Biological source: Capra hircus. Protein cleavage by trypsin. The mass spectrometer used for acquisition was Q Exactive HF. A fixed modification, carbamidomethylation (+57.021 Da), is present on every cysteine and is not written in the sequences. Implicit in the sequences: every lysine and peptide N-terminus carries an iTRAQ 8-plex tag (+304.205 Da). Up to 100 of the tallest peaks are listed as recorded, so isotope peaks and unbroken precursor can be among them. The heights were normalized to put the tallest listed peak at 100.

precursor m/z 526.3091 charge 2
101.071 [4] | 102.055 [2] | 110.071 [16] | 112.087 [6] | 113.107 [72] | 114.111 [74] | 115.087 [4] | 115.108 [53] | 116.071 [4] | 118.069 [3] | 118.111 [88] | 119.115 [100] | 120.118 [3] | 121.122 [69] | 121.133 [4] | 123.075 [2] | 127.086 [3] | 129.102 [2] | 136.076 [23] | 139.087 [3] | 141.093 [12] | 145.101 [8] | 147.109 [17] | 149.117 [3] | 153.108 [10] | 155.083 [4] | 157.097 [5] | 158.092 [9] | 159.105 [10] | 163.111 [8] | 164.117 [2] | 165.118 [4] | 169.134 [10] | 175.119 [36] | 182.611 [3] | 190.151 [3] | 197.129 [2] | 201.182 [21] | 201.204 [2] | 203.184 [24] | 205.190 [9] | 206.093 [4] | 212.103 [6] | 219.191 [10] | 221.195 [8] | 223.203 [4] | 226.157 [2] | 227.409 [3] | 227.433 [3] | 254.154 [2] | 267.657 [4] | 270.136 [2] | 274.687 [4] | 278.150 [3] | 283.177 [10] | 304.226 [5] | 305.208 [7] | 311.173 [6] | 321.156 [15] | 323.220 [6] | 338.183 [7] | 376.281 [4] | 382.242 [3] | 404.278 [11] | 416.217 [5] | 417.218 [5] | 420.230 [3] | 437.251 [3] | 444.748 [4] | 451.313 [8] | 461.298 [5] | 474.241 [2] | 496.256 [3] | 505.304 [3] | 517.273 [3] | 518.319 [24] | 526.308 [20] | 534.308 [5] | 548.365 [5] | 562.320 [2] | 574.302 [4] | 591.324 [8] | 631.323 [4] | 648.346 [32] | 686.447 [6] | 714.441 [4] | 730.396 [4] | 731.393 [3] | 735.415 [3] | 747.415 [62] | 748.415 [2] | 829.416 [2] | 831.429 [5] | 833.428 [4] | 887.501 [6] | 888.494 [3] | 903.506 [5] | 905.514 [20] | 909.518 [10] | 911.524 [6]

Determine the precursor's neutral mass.
1050.604 Da, from (m/z − 1.00728) × 2.

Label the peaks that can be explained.
y1 +R = 175.119, y2 +Y = 338.183, y3 +V = 437.251, y4 +P = 534.308, y4^2+ = 267.657, y5 +G = 591.324, y6 +G = 648.346, b1 +V = 404.278, b2 +G = 461.298, b3 +G = 518.319, b5 +PV = 714.441, y1-NH3 = 158.092, y2-NH3 = 321.156, y3-NH3 = 420.230, y4-NH3 = 517.273, y5-NH3 = 574.302, y6-NH3 = 631.323, a1 = 376.281, a5 = 686.447, GGP internal = 212.103, GGPV internal = 311.173, imm R-NH3 = 112.087, imm Y = 136.076, reporter ion = 113.107, reporter ion = 114.111, reporter ion = 115.108, reporter ion = 118.111, reporter ion = 119.115, reporter ion = 120.118, reporter ion = 121.122

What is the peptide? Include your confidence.
VGGPVYR - very strong

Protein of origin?
Phosphoribosylformylglycinamidine synthase (A0A8C2S6M0), residues 528 to 534 (not unique: other genes encoding it, 4).

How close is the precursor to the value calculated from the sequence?
A theoretical m/z of 526.3137 puts the error at -8.8 ppm.

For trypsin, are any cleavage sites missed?
None present.

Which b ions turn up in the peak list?
b1, b2, b3 and b5.